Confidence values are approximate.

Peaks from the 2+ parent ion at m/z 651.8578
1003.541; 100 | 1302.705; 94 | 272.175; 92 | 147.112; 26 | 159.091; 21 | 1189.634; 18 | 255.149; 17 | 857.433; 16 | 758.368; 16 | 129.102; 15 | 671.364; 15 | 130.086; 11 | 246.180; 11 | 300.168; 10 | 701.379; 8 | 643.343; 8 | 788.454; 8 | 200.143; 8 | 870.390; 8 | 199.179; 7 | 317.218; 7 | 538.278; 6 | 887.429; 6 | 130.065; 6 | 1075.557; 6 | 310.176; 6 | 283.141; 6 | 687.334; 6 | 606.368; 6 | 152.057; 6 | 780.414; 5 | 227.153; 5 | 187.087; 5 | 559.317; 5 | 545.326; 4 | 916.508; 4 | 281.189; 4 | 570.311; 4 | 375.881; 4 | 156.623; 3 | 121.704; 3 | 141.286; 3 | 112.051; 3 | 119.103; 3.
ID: WISQDKEVAVK
Probability correct: 0.99
Next best: none
PTMs: none
Molecular formula: C59H95N15O18
Monoisotopic mass: 1301.6980 Da
Mass error: +2.4 ppm
Bonds covered: 8 of 10
Residues the ladder does not order: W1-I2, D5-K6
Fragment matches:
y1: 147.112
y2: 246.180
y3: 317.218
y5: 545.326
y7: 788.454
y8: 916.508
y9: 1003.541
b2: 300.168
b6: 758.368
b7: 887.429
y1-18: 129.102
y1-17: 130.086
b7-17: 870.390
a2: 272.175
parent-17(2+): 643.343
parent: 1302.705
imm. W: 159.091

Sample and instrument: Proteolysis: trypsin. Instrument | Orbitrap Fusion Lumos.